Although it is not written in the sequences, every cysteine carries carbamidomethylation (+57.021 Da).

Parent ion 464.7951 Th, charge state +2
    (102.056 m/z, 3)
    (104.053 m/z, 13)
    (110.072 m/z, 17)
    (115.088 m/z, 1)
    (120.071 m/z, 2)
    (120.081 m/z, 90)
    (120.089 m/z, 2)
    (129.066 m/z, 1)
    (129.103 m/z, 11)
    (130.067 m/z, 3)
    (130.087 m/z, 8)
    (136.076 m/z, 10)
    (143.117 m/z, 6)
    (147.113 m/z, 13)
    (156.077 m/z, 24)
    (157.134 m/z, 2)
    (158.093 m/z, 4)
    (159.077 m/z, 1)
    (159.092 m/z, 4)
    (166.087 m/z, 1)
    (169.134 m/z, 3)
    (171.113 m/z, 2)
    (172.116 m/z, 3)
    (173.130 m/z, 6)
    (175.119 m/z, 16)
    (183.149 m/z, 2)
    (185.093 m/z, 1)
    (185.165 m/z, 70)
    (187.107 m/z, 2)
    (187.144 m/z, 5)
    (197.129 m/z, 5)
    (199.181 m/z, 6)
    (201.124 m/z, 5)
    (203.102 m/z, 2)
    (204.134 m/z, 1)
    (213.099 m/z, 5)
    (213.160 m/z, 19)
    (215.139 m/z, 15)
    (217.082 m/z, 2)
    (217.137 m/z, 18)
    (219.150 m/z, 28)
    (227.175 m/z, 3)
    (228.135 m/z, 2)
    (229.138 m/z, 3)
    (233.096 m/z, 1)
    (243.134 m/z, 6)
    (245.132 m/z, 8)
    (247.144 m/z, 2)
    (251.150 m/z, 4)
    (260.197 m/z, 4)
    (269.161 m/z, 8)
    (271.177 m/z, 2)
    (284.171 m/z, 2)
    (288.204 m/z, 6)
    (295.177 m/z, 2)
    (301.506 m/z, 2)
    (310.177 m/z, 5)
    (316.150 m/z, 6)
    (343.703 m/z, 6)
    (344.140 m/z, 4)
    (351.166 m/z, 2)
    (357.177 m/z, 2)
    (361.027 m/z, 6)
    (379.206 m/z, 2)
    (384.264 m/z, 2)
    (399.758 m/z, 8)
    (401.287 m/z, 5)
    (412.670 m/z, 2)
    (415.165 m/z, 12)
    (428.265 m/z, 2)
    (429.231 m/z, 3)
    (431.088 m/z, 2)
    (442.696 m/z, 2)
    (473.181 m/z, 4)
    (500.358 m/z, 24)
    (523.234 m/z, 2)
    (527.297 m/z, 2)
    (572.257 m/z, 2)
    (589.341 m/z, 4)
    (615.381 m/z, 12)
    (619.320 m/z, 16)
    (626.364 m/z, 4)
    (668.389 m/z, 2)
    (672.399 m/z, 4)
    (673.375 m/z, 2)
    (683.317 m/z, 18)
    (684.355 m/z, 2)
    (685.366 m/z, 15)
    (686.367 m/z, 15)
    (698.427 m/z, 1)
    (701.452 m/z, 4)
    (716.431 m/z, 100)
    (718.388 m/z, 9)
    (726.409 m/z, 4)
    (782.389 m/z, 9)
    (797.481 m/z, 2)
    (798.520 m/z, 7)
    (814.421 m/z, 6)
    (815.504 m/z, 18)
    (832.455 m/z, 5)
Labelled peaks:
y1-NH3 158.093
y1 175.119
a2 185.165
b2 213.160
y2-NH3 271.177
y2 288.204
int(VTD) 316.150
y3-NH3 384.264
y3 401.287
b4 429.231
y4 500.358
y5 615.381
y6-H2O 698.427
y6 716.431
y7-H2O 797.481
y7 815.504
Assignment: IVTDVLLR
Posterior probability: 99%
Elemental formula: C42H77N11O12
Precursor error: +0.4 ppm
Intensity explained: 34%
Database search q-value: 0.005
Residues the ladder does not order: none

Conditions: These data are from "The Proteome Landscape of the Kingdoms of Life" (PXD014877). Conditions of this sample: organism: Gallus gallus; fraction: high-pH fraction 7. Enzymatic digestion was performed using trypsin. Instrument: Q Exactive, HCD.